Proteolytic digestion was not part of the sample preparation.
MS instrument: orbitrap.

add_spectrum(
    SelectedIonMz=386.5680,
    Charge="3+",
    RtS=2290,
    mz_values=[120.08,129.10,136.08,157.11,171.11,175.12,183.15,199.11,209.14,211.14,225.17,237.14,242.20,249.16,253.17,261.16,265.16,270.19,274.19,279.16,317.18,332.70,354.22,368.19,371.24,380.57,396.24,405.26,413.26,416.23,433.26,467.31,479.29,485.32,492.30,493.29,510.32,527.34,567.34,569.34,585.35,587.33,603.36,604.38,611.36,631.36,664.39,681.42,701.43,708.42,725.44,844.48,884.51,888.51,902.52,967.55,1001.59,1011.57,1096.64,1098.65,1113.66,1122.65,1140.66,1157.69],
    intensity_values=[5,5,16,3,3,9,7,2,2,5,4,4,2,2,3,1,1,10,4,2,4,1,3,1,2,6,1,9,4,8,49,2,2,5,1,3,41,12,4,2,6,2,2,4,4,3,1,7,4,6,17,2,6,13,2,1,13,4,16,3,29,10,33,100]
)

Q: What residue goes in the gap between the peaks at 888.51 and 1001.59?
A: It works out to 113.08, which fits leucine or isoleucine (L/I) (residue mass 113.08).

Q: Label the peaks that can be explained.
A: y1 +R (175.12), y2 +V (274.19), y4 +PR (527.34), y6 +PT (725.44), y7 +Y (888.51), y8 +L (1001.59), b2 +RL (270.19), b3 +Y (433.26), b5 +PT (631.36), b7 +PR (884.51), b8^2 +V (492.30), y1-H2O (157.11), y3-NH3 (413.26), y4-NH3 (510.32), y5-NH3 (611.36), y6-NH3 (708.42), y6-H2O^2 (354.22), b2-NH3 (253.17), b3-NH3 (416.23), a2 (242.20), a3 (405.26), a5 (603.36), parent-H2O^3 (380.57), parent (1157.69), internal PT-CO (171.11), internal PT (199.11), imm Y (136.08)

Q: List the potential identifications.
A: RLYPTPRVR
Conf.: 0.99

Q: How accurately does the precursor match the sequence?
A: Theoretical m/z = 386.5682, thus error = -0.6 ppm.

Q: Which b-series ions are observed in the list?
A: b2, b3, b5, b7 and b8.